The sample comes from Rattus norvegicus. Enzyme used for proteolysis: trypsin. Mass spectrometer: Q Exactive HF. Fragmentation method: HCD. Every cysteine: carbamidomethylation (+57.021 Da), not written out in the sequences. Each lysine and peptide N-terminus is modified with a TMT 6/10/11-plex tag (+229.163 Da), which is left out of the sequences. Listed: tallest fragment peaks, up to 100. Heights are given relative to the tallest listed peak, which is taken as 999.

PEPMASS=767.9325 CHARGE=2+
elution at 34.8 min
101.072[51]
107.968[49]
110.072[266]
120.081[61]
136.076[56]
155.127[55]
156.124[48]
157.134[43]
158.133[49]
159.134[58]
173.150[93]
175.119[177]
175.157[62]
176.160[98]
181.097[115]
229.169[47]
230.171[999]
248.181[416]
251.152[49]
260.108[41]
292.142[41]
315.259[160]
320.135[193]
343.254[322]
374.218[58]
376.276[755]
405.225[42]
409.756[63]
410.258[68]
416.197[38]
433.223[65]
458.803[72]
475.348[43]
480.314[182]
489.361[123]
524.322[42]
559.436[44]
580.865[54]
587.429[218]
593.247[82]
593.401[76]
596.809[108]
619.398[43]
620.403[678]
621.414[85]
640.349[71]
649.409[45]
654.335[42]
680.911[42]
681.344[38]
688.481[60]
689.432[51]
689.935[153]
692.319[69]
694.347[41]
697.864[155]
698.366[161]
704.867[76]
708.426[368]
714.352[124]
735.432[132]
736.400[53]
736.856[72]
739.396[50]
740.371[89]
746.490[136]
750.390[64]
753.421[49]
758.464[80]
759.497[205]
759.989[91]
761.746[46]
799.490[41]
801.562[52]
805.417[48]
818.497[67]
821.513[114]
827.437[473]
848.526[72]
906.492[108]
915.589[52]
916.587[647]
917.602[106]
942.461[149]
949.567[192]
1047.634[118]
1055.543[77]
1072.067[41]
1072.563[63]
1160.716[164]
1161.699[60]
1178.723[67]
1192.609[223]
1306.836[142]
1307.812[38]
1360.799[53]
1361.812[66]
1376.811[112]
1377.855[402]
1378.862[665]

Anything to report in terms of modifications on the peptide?
No, none.

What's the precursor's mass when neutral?
Subtract 1.00728 from the m/z and multiply the result by 2: 1533.850 Da.

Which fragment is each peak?
y1 at 175.12; y3 at 374.22; y6 at 714.35; y7 at 827.44; y8 at 942.46; y9 at 1055.54; y10 at 1192.61; y10^2 at 596.81; b1 at 343.25; b2 at 480.31; b3 at 593.40; b4 at 708.43; b5 at 821.51; a1 at 315.26; imm. Q at 101.07; imm. H at 110.07; whole tag at 230.17

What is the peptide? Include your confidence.
IHIDLPNEQAR
P(correct): 0.99
Could also be: none found
Apparently also in the isolation window: KTLDMIK, charge 2, m/z 768.49; its peaks: y1 at 376.28; y2 at 489.36; y3 at 620.40; b2 at 688.48; y4 at 735.43; b3 at 801.56; b4 at 916.59; y6 at 949.57; b5 at 1047.63; b6 at 1160.72